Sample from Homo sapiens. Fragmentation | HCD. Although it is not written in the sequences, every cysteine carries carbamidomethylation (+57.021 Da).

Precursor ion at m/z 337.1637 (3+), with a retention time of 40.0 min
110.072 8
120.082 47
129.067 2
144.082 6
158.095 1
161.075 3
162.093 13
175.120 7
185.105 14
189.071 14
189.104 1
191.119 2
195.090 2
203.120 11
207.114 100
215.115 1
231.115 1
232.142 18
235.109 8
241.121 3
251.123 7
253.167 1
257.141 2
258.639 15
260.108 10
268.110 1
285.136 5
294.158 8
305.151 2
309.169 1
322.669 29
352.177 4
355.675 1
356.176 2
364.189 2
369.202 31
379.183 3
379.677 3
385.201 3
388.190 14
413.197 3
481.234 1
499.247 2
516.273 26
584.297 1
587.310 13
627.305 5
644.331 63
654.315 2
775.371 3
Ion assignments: {"110.072": "imm H", "120.082": "imm F", "129.067": "internal-GA", "158.095": "y1-NH3", "161.075": "internal-MG-CO", "175.120": "y1", "185.105": "y3^2+", "189.071": "internal-MG", "195.090": "internal-HG", "207.114": "a2", "215.115": "y2-NH3", "232.142": "y2", "235.109": "b2", "257.141": "internal-FH-CO", "258.639": "y4^2+", "260.108": "internal-MGA", "285.136": "internal-FH", "294.158": "y5^2+", "322.669": "y6^2+", "352.177": "y3-NH3", "356.176": "internal-AFH", "369.202": "y3", "379.677": "y7-NH3^2+", "388.190": "y7^2+", "413.197": "internal-GAFH", "499.247": "y4-NH3", "516.273": "y4", "587.310": "y5", "627.305": "y6-NH3", "644.331": "y6", "775.371": "y7"}
What it could be:
- SFMGAFHGR: almost certain, 99%
Chemical formula: C45H64N14O11S
Bond coverage: 7 of 8
Organism: Homo sapiens
Stretches of unproven order: S1-F2